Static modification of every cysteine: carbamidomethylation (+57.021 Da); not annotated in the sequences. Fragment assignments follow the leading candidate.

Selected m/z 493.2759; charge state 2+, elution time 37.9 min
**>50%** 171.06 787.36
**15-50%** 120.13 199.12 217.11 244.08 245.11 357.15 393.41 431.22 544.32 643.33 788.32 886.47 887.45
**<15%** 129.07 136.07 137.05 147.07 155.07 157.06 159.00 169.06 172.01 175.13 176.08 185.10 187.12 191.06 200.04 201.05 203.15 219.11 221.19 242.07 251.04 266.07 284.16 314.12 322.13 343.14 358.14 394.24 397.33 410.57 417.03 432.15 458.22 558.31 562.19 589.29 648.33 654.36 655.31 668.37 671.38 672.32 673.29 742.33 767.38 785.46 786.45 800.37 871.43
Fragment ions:
- 155.07: y1 +K(+8.01)
- 284.16: y2 +E
- 431.22: y3 +F
- 544.32: y4 +L
- 672.32: y5 +Q
- 787.36: y6 +D
- 886.47: y7 +V
- 199.12: b2 +VV
- 314.12: b3 +D
- 266.07: y2-H2O
- 654.36: y5-H2O
- 655.31: y5-NH3
- 171.06: a2
- 120.13: Imm-F
- 432.15: y3 M+1
- 673.29: y5 M+1
- 788.32: y6 M+1
- 887.45: y7 M+1
Top hit: VVDQLFEK(+8.01) (confidence 99%)
Monoisotopic mass: 984.5371 Da | Precursor error: +0.1 ppm | Explained intensity: 50% | Cleavages seen: 7 of 7 | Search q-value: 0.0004 | Source protein: 26S proteasome regulatory subunit RPN6 (RPN6, Q12377) | Location: 422-429 | Species: Saccharomyces cerevisiae | Stretches of unproven order: none

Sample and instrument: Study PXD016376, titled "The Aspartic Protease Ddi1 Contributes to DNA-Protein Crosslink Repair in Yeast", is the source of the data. Sample from Saccharomyces cerevisiae. Digestion enzyme: trypsin. The instrument was Orbitrap Fusion, and the fragmentation method was HCD. Low-resolution MS/MS; allow 0.5 m/z on fragment masses.